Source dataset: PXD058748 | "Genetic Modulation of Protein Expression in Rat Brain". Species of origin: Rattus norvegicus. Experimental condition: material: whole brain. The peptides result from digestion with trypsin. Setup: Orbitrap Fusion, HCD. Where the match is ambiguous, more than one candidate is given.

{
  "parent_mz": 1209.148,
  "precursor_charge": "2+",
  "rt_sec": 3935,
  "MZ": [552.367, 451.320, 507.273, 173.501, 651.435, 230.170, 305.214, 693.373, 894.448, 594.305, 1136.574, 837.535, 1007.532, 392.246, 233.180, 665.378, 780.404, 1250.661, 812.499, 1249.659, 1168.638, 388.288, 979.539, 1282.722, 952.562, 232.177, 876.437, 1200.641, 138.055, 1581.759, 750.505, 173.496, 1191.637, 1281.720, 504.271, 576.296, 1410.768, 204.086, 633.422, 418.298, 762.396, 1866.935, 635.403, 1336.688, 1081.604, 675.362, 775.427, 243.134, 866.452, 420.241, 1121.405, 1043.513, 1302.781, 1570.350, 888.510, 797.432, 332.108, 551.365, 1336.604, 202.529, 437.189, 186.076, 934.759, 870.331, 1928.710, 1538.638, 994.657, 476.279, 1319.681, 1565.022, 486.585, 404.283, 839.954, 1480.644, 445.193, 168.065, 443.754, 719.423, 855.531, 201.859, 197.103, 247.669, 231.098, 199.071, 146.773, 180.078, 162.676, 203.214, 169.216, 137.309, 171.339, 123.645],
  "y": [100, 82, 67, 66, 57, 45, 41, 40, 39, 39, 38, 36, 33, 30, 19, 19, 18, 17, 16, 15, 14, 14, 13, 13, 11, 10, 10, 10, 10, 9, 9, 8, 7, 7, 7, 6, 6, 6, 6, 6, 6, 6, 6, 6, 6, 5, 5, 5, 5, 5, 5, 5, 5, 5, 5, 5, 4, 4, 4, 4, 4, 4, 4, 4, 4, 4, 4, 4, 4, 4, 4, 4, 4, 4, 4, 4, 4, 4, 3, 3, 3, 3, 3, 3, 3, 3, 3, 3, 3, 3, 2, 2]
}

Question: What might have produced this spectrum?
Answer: (tmtpro)-SDSVSNLELSEDSVVTK(tmtpro), probability 0.99

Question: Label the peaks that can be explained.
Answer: 243.134: internal LE, 305.214: cleaved tag, 332.108: internal SED, 392.246: b1, 445.193: internal LSED, 451.320: y1, 507.273: b2, 552.367: y2, 576.296: b3-H2O, 594.305: b3, 633.422: y3-H2O, 651.435: y3, 665.378: a4, 675.362: b4-H2O, 693.373: b4, 750.505: y4, 762.396: b5-H2O, 780.404: b5, 837.535: y5, 866.452: a6, 876.437: b6-H2O, 894.448: b6, 952.562: y6, 979.539: a7, 1007.532: b7, 1081.604: y7, 1136.574: b8, 1168.638: y8, 1200.641: prec-NH3^2, 1249.659: b9, 1250.661: b9 isotope, 1281.720: y9, 1336.688: b10, 1410.768: y10

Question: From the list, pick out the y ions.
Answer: y1, y2, y3, y4, y5, y6, y7, y8, y9 and y10.

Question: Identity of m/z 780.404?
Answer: m/z 780.404 is b5: the first 5 residues (SDSVS), charge 1+.

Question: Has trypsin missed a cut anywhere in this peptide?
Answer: None.